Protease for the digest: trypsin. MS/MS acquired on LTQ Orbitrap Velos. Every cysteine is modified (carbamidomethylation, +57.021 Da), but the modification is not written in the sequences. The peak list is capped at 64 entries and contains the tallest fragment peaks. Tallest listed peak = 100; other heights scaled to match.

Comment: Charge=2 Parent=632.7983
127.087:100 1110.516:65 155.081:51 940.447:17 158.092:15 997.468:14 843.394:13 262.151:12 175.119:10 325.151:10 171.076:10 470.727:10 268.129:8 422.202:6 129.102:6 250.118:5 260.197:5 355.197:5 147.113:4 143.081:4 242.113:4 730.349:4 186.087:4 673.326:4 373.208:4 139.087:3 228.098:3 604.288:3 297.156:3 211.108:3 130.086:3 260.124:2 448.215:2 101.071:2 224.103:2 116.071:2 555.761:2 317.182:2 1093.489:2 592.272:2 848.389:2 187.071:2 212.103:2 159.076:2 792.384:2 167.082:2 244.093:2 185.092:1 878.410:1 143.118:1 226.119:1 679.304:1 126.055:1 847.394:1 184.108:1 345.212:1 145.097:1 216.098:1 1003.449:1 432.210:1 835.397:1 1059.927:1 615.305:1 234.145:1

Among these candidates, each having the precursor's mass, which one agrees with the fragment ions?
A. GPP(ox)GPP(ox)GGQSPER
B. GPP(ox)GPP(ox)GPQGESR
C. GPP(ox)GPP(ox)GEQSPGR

GPP(ox)GPP(ox)GPQGESR, option B. Series b and y, matched ions: 15 for A, 18 for B and 15 for C.

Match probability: 90%
Fragment assignments:
y1 175.119
y2 262.151
y4 448.215
y6 673.326
y7 730.349
y8 843.394
y9 940.447
y9(2+) 470.727
y10 997.468
y11 1110.516
y11(2+) 555.761
y12(2+) 604.288
b2 155.081
b3 268.129
b4 325.151
b5 422.202
b7 592.272
b11 1003.449
y1-NH3 158.092
y11-NH3 1093.489
b3-H2O 250.118
a2 127.087
a4 297.156
P(ox)G-CO internal 143.081
GE-CO internal 159.076
P(ox)G internal 171.076
QG internal 186.087
GE internal 187.071
PP(ox) internal 211.108
PQ internal 226.119
Q immonium 101.071